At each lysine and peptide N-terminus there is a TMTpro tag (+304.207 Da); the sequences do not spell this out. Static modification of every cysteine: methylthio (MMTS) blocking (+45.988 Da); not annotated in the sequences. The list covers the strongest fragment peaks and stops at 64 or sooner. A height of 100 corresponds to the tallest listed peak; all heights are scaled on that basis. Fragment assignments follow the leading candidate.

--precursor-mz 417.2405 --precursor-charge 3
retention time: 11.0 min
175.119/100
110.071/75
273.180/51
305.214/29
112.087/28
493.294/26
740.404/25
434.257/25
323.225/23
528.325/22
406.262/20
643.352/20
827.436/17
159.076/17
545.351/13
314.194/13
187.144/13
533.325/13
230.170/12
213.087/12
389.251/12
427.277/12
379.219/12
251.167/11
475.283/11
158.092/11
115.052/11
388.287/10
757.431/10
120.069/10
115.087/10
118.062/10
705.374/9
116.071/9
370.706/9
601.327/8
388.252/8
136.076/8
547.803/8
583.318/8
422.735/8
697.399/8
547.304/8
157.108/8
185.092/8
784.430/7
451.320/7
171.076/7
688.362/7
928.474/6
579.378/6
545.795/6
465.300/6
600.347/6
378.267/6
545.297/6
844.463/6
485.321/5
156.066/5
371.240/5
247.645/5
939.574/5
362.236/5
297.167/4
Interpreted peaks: y1 +R (175.119), y4 +TLR (545.351), y4++ (273.180), y6 +PD (757.431), y6++ (379.219), y7 +S (844.463), y7++ (422.735), b1 +T (406.262), b2 +S (493.294), b4 +PD (705.374), y1-H2O (157.108), y1-NH3 (158.092), y2-NH3 (314.194), y3-NH3 (427.277), y4-NH3 (528.325), y5-NH3 (643.352), y6-NH3 (740.404), y6-NH3++ (370.706), y7-NH3 (827.436), b2-H2O (475.283), a1 (378.267), a2 (465.300), int. SP (185.092), int. PD (213.087), int. TLR (371.240), int. PDTLR (583.318), imm. R-NH3 (112.087), intact tag (305.214)
Top candidate: TSPDTLRR
Estimated confidence: very strong
Modified residues: only the fixed ones; Molecular formula: C46[13C]7H93N15[15N]2O17; Calculated mass: 1248.7111 Da; Mass error: -9.1 ppm; Intensity explained: 56%; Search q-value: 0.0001; Protein match: Serine/arginine-rich splicing factor 2 (SRSF2, Q01130); Residues: 25-32; Protein's organism: Homo sapiens; Order taken from the database: P3-D4, T5-R7

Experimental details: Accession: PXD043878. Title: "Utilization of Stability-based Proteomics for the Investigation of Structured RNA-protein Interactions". Species sampled: Homo sapiens. Sample details: strain: LNCaP; material: nuclear lysate. The peptides result from digestion with trypsin. Data were collected with HCD fragmentation on Orbitrap Exploris 480.